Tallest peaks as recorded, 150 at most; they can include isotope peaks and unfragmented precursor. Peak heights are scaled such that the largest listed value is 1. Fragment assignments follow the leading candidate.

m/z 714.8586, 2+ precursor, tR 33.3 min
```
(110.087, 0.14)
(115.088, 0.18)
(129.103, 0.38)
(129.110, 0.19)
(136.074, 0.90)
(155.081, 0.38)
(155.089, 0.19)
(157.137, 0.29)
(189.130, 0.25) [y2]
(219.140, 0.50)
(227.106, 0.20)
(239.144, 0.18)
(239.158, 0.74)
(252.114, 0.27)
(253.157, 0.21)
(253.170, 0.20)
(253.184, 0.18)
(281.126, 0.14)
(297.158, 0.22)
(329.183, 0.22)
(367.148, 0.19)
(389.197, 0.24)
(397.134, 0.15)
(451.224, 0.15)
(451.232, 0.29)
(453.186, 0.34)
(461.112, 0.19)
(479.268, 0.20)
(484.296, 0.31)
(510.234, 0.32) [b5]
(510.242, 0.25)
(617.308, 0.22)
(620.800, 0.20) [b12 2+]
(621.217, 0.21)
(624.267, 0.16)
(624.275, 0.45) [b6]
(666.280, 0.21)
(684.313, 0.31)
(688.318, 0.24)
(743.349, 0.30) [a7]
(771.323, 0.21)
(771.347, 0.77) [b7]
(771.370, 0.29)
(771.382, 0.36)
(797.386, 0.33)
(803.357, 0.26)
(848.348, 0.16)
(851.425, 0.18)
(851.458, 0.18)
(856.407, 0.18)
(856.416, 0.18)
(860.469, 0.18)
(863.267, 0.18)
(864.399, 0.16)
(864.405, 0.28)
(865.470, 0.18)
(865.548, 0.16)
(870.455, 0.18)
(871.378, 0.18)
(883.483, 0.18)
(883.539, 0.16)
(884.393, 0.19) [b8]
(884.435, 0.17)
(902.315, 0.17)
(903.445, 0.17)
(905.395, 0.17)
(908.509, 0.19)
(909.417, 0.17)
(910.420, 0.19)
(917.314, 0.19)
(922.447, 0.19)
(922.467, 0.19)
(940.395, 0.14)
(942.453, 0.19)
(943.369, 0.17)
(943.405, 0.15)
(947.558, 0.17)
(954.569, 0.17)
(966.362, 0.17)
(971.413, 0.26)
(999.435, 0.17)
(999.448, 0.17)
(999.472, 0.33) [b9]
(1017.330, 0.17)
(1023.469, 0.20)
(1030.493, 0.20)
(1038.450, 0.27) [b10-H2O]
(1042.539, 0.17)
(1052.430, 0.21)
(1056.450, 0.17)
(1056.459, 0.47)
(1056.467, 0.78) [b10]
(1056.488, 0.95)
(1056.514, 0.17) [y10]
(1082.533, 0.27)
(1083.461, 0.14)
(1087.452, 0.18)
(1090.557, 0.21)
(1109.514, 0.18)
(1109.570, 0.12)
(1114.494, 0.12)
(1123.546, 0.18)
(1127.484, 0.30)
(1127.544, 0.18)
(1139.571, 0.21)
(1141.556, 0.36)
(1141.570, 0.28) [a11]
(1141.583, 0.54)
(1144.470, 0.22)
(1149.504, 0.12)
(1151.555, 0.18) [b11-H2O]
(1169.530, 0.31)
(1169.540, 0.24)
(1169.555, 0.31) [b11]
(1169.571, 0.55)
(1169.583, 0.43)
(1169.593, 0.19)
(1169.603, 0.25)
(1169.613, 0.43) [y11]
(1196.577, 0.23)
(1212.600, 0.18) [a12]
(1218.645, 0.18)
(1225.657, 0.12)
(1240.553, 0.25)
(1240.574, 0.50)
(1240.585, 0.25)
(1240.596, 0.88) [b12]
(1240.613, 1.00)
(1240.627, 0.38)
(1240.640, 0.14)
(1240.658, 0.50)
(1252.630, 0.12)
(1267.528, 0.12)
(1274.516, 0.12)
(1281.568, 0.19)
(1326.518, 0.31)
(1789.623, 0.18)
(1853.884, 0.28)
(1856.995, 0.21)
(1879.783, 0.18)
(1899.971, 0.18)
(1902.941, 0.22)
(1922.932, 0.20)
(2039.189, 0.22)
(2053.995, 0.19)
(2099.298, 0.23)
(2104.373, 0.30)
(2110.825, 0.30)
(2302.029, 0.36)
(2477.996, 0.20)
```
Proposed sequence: SDGLHNFIDGLAIG
Probability correct: 99%
Could also be: none close
Formula: C63H97N17O21; Theoretical neutral mass: 1427.7045 Da; Share of listed intensity explained: 16%; Backbone bonds with an ion: 10 of 13; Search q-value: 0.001; Measured neutral mass: 1427.703 Da

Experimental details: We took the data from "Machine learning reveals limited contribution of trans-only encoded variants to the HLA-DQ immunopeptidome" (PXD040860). The sample originates from Homo sapiens. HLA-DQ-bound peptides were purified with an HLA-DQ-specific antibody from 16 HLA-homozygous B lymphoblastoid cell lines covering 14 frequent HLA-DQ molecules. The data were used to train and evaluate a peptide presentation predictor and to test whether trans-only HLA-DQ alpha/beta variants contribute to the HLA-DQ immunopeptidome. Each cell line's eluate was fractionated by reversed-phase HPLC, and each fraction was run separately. Recorded for this sample: run type: fraction series; strain: IHW09004; material: HLA-homozygous B lymphoblastoid cells; medium: RPMI with 15% fetal bovine serum and sodium pyruvate; extract: HLA-DQ-bound peptides (SPVL3 antibody affinity eluate); fraction: RP-HPLC fraction 25. No protease was added before measurement. Instrument used: TripleTOF 5600.